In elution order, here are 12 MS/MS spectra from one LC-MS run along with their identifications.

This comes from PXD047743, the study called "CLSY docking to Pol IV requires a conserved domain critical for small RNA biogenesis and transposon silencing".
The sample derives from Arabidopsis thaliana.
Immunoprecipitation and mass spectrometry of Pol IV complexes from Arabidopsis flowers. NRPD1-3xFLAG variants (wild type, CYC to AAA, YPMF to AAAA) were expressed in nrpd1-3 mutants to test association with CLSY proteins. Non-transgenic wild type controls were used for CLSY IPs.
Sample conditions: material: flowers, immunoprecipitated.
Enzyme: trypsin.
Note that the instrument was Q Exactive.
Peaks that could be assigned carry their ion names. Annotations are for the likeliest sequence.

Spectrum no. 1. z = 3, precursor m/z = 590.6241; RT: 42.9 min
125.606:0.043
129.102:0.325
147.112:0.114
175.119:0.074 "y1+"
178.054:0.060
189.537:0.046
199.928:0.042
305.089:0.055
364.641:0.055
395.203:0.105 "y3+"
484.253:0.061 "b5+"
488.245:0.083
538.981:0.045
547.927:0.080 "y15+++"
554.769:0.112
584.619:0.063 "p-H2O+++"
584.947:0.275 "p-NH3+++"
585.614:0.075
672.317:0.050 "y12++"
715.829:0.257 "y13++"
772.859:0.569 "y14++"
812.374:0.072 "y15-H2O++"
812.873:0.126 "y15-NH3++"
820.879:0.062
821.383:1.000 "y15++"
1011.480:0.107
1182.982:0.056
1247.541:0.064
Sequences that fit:
  KPNSGYGGRTEVEYGR (fairly high, 90%)
Cleavages seen: 7 of 15

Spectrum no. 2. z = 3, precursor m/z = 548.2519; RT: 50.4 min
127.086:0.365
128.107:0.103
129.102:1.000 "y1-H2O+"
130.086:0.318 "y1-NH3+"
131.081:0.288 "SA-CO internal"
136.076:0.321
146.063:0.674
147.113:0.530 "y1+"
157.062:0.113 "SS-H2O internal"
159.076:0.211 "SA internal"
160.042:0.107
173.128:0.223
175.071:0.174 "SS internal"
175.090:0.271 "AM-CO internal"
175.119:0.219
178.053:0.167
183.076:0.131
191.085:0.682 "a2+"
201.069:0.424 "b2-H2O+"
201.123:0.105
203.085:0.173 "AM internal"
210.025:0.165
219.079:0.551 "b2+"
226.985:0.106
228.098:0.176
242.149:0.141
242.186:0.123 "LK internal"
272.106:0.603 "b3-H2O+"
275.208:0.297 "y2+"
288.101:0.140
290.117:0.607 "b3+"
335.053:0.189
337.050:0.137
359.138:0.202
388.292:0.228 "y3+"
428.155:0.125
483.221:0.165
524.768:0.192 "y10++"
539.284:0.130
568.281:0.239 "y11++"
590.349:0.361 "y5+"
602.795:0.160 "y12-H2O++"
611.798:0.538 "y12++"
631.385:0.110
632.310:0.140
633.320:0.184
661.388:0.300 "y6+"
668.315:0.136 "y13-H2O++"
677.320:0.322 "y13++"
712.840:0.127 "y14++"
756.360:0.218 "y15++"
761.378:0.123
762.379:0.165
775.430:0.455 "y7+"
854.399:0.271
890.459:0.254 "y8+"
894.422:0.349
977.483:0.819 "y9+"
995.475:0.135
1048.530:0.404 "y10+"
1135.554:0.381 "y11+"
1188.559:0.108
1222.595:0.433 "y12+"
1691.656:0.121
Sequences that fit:
  MSAMSSASDNASDLKK (high, 99%)
Cleavages seen: 14 of 15

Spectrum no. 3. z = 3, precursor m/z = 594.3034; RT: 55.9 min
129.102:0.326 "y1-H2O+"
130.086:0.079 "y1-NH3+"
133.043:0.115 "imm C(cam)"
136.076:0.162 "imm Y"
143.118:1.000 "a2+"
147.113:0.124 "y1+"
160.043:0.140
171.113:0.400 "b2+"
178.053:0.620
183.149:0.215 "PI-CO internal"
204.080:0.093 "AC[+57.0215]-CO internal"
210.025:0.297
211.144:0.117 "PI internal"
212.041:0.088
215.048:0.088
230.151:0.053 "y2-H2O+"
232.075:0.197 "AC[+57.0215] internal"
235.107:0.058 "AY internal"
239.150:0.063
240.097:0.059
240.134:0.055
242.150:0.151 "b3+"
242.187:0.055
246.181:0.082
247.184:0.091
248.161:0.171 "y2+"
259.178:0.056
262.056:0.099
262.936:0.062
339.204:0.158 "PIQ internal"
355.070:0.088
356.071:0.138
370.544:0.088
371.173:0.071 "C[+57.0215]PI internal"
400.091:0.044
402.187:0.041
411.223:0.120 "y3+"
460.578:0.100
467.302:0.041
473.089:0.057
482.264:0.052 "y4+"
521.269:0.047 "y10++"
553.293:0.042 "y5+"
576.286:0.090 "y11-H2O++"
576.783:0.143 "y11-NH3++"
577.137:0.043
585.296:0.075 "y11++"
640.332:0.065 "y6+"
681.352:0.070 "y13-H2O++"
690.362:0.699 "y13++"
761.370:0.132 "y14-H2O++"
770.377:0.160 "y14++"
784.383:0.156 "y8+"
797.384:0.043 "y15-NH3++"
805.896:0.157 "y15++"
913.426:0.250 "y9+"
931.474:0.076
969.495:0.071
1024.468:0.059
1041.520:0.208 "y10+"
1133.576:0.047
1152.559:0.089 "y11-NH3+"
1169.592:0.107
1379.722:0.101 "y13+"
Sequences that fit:
  GIAC[+57.0215]PIQKEGSSAAYTK (high, 99%)
Cleavages seen: 13 of 16

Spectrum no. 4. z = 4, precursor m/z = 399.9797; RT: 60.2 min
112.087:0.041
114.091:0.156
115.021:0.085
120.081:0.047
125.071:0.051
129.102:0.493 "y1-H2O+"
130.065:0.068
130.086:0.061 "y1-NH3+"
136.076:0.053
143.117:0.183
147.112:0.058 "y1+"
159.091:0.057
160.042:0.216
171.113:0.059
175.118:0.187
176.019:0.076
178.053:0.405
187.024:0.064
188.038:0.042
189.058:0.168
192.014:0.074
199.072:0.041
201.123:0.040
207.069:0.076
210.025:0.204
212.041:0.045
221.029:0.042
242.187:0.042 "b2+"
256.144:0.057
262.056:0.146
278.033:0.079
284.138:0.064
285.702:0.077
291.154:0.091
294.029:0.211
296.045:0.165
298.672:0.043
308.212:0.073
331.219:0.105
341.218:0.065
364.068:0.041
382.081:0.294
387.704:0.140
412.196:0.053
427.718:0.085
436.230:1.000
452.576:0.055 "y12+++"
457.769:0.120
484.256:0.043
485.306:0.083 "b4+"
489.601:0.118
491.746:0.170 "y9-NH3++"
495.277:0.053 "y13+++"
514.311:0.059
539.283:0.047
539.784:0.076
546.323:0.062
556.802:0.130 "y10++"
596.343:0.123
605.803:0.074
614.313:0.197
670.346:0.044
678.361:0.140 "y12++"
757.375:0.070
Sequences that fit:
  LKDKLDGKPDDKPK (fairly high, 90%)
Cleavages seen: 4 of 13

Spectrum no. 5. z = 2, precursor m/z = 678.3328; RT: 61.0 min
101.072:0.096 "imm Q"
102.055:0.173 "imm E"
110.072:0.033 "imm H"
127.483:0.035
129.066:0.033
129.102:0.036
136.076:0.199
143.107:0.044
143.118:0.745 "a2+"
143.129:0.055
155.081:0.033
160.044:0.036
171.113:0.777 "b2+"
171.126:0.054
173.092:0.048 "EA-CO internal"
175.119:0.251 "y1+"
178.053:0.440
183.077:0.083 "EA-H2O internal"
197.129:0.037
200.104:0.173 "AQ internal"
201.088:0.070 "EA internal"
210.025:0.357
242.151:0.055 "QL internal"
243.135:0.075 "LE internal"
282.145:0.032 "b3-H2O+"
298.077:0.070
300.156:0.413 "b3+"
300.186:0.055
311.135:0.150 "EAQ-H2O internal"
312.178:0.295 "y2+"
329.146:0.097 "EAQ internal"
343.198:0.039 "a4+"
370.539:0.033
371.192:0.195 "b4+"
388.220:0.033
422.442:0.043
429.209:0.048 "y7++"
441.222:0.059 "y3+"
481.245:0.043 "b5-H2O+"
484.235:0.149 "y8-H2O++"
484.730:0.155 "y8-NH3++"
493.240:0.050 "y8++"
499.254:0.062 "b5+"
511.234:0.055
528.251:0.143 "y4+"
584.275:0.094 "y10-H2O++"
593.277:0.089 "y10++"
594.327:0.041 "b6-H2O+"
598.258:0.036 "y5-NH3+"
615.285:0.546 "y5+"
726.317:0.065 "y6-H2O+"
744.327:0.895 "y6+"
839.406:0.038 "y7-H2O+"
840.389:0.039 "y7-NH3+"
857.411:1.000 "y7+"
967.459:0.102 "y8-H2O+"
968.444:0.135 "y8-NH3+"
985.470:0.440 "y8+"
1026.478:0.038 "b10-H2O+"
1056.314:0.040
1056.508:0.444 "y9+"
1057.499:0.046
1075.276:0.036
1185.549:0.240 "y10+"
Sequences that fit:
  GLEAQLESSEHR (high, 99%)
Cleavages seen: 10 of 11

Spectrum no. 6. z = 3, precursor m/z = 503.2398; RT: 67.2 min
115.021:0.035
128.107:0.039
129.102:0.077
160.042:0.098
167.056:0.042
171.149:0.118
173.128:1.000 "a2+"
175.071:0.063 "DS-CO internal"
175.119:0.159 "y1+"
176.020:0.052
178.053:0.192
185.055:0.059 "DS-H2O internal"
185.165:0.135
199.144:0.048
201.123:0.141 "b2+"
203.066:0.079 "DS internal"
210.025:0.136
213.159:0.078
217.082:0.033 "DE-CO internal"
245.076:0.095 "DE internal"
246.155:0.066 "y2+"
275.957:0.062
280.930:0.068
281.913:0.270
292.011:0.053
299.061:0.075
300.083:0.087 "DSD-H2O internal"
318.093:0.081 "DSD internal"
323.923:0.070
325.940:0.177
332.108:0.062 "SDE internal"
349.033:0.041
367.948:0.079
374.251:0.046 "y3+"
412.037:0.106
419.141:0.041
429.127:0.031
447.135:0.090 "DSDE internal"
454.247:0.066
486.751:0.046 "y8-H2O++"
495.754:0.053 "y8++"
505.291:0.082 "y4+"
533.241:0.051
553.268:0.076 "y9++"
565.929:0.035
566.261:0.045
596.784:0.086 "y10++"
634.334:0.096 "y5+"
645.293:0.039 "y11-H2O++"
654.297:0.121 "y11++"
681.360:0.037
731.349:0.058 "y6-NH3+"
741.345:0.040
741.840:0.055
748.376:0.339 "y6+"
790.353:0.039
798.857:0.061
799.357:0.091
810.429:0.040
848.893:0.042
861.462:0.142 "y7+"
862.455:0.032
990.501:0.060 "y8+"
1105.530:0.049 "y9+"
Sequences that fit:
  SLDSDEINEMKAR (high, 99%)
Cleavages seen: 11 of 12

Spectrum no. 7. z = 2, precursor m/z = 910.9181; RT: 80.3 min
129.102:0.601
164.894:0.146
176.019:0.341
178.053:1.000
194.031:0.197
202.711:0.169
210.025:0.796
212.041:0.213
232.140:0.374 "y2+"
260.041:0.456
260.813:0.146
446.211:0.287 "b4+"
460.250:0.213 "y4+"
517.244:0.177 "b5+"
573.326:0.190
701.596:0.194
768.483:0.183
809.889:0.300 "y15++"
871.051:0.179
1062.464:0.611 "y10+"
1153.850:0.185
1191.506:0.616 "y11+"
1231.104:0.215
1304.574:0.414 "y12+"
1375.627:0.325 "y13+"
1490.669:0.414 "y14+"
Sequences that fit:
  AMKDAIEGMNGQDLDGR (high, 99%)
Cleavages seen: 8 of 16

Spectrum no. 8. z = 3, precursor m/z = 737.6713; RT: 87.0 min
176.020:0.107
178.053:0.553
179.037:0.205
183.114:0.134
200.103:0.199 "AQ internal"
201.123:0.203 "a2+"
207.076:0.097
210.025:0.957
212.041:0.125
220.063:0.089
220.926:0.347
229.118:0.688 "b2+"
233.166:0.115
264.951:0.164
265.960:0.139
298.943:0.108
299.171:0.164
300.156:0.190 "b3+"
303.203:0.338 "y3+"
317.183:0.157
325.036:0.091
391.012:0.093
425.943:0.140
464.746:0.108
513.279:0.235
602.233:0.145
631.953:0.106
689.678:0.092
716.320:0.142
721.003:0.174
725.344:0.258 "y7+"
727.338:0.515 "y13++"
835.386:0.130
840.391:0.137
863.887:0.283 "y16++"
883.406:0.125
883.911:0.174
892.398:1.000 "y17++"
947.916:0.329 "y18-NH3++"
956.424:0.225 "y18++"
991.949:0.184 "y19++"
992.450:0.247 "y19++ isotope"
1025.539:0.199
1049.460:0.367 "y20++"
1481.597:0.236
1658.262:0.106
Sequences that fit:
  LDAQGGTDGRVWDDGSYDGVK (fairly high, 90%)
Cleavages seen: 8 of 20

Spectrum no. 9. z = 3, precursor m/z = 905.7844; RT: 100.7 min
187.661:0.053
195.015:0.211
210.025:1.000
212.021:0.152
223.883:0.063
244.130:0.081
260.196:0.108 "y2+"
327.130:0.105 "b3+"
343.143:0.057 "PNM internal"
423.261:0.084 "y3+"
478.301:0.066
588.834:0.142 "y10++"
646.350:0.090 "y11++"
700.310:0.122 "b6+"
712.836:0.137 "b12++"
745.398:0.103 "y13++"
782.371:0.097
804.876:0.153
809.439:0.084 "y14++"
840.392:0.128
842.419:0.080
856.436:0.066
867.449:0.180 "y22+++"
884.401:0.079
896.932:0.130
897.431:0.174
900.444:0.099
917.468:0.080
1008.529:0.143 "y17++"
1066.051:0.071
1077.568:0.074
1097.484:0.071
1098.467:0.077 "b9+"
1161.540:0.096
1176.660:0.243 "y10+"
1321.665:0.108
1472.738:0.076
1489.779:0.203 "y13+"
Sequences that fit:
  DPNMKNPWDKPTDPDSIKNVYLK (fairly high, 90%)
Cleavages seen: 9 of 22

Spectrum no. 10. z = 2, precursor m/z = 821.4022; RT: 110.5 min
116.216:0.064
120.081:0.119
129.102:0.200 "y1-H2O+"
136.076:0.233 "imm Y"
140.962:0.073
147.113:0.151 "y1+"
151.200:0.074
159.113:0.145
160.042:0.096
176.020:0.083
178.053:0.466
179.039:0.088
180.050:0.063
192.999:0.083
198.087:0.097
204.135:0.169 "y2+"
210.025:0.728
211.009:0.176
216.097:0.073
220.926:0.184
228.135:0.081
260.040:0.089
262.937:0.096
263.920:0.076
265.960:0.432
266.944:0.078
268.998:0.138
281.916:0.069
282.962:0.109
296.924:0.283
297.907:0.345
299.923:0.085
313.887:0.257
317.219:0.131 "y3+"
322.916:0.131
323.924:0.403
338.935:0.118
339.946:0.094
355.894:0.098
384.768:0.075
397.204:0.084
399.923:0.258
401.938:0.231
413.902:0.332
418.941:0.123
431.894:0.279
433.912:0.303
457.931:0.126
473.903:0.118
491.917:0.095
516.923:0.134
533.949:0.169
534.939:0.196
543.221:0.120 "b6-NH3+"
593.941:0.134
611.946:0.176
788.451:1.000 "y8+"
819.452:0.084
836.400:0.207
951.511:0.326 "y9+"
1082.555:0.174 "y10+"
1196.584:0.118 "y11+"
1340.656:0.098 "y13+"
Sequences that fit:
  LGMGSNMYPSSSLLGK (high, 99%)
Cleavages seen: 8 of 15

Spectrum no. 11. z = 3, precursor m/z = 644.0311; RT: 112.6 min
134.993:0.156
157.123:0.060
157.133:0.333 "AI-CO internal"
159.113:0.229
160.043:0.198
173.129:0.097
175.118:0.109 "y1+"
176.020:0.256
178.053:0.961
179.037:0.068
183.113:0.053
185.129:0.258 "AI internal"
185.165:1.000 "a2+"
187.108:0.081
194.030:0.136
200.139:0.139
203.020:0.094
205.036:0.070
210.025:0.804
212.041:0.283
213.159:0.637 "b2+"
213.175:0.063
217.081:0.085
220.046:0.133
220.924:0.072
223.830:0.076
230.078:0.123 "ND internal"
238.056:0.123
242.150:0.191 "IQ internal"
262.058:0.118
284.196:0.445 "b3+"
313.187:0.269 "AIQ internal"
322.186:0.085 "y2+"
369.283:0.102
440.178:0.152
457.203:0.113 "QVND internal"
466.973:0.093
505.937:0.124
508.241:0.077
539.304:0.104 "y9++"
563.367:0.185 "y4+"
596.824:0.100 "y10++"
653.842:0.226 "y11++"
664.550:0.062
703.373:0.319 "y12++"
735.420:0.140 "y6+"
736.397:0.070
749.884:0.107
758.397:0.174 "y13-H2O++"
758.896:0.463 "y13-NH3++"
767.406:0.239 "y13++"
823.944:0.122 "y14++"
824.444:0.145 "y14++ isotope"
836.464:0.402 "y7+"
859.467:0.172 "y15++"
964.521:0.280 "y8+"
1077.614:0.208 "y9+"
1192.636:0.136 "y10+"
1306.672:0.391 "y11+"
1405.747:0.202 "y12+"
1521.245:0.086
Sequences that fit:
  LVAIQVNDLQTGDKIFR (high, 99%)
Cleavages seen: 13 of 16

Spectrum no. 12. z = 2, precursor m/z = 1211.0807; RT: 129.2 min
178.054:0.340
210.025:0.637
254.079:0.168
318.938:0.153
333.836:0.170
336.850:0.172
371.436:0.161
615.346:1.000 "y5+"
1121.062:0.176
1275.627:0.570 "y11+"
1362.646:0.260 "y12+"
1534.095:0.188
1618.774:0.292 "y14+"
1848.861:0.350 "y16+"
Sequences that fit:
  WVSSITEQQSPSDVFDPELTR (fairly high, 90%)
Cleavages seen: 5 of 20